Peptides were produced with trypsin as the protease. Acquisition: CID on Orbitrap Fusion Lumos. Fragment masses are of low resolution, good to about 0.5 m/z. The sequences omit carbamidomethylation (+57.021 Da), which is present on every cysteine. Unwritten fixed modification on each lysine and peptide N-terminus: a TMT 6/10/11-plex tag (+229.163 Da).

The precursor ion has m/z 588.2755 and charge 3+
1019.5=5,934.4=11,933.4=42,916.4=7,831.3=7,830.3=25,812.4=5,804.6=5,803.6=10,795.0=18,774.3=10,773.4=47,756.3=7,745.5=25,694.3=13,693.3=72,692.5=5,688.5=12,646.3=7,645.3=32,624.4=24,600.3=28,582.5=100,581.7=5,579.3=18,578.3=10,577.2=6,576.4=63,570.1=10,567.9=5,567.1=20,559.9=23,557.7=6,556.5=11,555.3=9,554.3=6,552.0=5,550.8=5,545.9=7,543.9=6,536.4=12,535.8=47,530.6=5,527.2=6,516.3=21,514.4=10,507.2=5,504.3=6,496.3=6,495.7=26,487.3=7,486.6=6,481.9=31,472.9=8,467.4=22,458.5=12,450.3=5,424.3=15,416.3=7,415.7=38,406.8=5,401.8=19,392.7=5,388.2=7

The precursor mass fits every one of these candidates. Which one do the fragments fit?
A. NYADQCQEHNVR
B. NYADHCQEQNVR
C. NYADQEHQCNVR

B fits best. Matched b and y ions per candidate: 8 for A, 18 for B and 10 for C.

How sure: firm
Peak labels:
582.5  prec-H2O+++
693.3  b_4
773.4  y_6
535.8  y_8++
933.4  y_7
415.7  b_5++
645.3  y_5
495.7  b_6++
745.5  b_10++
830.3  b_5
624.4  b_8++
559.9  b_7++
467.4  y_7++
516.3  y_4
795.0  b_11++
694.3  b_4 isotope
688.5  b_9++
934.4  y_7 isotope
578.3  b_3
774.3  y_6 isotope
388.2  y_3
916.4  y_7-NH3
756.3  y_6-NH3
831.3  b_5 isotope
646.3  y_5 isotope
812.4  b_5-H2O
507.2  b_2